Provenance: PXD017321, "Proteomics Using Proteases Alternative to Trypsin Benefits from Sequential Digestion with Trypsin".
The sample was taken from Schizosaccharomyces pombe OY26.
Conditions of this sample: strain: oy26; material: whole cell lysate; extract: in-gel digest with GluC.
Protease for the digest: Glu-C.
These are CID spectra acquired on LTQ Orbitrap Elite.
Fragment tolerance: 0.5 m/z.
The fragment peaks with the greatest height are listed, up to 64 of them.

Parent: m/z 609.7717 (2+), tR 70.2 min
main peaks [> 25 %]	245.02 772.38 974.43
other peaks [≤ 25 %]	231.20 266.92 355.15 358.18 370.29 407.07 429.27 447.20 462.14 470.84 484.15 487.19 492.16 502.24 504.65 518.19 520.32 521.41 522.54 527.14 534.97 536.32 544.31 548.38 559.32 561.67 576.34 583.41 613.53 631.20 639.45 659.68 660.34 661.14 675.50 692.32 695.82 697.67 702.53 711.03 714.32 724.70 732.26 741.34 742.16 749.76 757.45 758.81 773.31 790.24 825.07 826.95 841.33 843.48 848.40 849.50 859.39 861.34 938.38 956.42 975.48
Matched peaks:
m/z 245.02: y2 +PE
m/z 358.18: y3 +L
m/z 487.19: y4 +E
m/z 772.38: y7 +PST
m/z 859.39: y8 +S
m/z 231.20: b2 +TE
m/z 447.20: b4 +ES
m/z 544.31: b5 +P
m/z 631.20: b6 +S
m/z 732.26: b7 +T
m/z 861.34: b8 +E
m/z 974.43: b9 +L
m/z 841.33: y8-H2O
m/z 714.32: b7-H2O
m/z 956.42: b9-H2O
m/z 773.31: y7 isotope
m/z 975.48: b9 isotope
Match: TEESPSTELPE
Estimated confidence: very strong
Modifications: none
Molecular formula: C50H79N11O24
Calculated mass: 1217.5299 Da
Precursor error: -0.9 ppm
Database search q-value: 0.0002
From protein: Uncharacterized serine-rich protein C18E5.07 (SPBC18E5.07, O94497)
Residues: 428-438
Species: Schizosaccharomyces pombe
Residues whose order the peaks leave open: T1-E2, P10-E11